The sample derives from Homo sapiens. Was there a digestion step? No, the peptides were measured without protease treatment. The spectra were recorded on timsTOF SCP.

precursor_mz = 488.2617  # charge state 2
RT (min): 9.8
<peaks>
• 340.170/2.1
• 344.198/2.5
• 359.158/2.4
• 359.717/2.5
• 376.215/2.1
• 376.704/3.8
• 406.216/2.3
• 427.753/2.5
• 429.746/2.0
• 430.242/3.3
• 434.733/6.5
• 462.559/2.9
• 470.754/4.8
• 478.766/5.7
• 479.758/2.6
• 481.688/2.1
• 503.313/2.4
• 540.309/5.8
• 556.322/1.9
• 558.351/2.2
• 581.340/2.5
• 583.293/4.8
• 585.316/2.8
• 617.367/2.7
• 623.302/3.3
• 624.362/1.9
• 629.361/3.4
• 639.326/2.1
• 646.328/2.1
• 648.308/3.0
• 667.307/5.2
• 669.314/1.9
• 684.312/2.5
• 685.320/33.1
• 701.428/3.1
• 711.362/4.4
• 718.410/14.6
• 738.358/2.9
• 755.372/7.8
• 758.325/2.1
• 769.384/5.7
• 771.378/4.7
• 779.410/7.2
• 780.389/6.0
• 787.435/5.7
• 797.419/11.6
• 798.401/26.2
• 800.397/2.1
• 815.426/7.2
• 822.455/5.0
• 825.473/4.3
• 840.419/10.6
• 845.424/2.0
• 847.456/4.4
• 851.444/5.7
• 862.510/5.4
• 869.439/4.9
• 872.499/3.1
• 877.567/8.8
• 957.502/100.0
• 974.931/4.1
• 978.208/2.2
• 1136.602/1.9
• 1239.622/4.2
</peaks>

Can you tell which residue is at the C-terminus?
Alanine, i.e. A.

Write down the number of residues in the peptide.
9 residues in total.

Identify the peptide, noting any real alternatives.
{"QETNKTIAA": 0.99}

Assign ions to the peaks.
503.313: y5
617.367: y6 +N
718.410: y7 +T
359.717: y7 2+
847.456: y8 +E
359.158: b3 +QET
815.426: b7
583.293: b5-H2O
685.320: b6-NH3
797.419: b7-H2O
798.401: b7-NH3
869.439: b8-NH3
434.733: b8-H2O 2+
787.435: a7
479.758: p-NH3 2+
344.198: internal TNK

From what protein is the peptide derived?
t-SNARE domain-containing protein 1 (TSNARE1, Q96NA8), residues 303 to 311.

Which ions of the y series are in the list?
y5, y6, y7 and y8.

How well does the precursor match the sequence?
Using the theoretical m/z of 488.2589, one obtains an error of +5.7 ppm.